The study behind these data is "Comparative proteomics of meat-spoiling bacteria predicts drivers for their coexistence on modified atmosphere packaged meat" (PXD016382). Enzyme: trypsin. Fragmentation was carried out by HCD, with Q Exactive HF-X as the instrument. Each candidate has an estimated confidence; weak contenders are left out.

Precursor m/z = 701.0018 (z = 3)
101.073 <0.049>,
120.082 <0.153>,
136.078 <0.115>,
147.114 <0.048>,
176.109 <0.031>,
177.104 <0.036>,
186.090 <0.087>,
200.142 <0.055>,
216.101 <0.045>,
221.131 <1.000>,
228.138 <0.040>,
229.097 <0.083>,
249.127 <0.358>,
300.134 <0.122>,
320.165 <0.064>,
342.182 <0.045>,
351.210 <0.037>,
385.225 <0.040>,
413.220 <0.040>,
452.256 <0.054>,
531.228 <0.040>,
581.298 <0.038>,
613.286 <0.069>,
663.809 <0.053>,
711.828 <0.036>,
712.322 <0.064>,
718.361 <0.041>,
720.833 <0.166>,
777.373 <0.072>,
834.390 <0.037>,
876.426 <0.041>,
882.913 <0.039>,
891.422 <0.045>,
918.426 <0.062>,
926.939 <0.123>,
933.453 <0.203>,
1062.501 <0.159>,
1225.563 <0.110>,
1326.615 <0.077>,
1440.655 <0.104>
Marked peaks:
147.114 → y1
351.210 → y3
176.109 → y3++
452.256 → y4
581.298 → y5
718.361 → y6
933.453 → y9
1062.501 → y10
613.286 → y11++
1326.615 → y12
663.809 → y12++
1440.655 → y13
720.833 → y13++
777.373 → y14++
834.390 → y15++
891.422 → y16++
926.939 → y17++
249.127 → b2
320.165 → b3
876.426 → b8
1225.563 → b11
711.828 → y13-H2O++
712.322 → y13-NH3++
882.913 → y16-NH3++
918.426 → y17-NH3++
531.228 → b5-NH3
221.131 → a2
186.090 → internal AN
200.142 → internal NI-CO
216.101 → internal NT
228.138 → internal NI
229.097 → internal NN
300.134 → internal ANN
342.182 → internal NNI
413.220 → internal ANNI
120.082 → Imm-F
136.078 → Imm-Y
Sequences that fit:
1) TFANNINTYEGGTHETGFK, probability 99%
Elemental formula: C92H133N25O32 | Calculated monoisotopic mass: 2099.9548 Da | Error: +13.7 ppm | Intensity explained: 97% | Precursor neutral mass: 2099.984 Da | Stretches of unproven order: T1-F2, G12-T13, G17-F18